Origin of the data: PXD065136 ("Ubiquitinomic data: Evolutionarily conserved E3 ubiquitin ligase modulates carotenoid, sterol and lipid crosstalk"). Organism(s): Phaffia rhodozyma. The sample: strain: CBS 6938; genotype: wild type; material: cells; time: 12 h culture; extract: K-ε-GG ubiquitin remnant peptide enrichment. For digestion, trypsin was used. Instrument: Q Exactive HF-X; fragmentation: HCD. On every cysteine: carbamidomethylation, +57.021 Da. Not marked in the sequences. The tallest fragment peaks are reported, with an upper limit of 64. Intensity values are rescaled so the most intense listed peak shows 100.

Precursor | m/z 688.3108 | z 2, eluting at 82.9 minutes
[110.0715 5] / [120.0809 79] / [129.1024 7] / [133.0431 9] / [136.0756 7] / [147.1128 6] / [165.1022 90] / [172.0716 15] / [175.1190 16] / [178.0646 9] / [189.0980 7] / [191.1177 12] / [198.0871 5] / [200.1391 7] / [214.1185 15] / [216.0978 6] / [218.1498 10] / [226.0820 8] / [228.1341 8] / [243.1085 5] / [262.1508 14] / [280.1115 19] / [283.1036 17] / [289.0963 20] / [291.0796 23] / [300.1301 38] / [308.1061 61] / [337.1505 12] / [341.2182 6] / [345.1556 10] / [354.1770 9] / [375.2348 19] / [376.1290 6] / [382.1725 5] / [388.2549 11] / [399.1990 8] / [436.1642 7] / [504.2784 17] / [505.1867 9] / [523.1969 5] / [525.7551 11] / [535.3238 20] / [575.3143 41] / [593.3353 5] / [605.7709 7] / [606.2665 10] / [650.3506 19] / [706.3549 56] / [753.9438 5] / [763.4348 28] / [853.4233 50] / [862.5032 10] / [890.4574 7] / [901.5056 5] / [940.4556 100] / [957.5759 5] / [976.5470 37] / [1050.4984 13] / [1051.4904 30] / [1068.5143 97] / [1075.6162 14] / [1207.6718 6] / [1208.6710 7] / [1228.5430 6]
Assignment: FCQSFMAELSR (confidence 0.99)
Formula: C59H90N16O18S2
Precursor error: +0.7 ppm
Explained intensity: 58%
Bond coverage: 10 of 10
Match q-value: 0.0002
Organism: Phaffia rhodozyma
Measured neutral mass: 1374.607 Da
Residues whose order the peaks leave open: none
Annotation:
  120.08 imm. F
  133.04 imm. C(cam)
  175.12 y1
  198.09 QS-H2O internal
  216.10 QS internal
  262.15 y2
  280.11 a2
  289.10 CQ internal
  308.11 b2
  375.23 y3
  376.13 CQS internal
  436.16 b3
  504.28 y4
  505.19 b4-H2O
  523.20 b4
  525.76 y9-H2O^2
  575.31 y5
  605.77 y10-H2O^2
  606.27 y10-NH3^2
  706.35 y6
  853.42 y7
  940.46 y8
  1050.50 y9-H2O
  1051.49 y9-NH3
  1068.51 y9
  1228.54 y10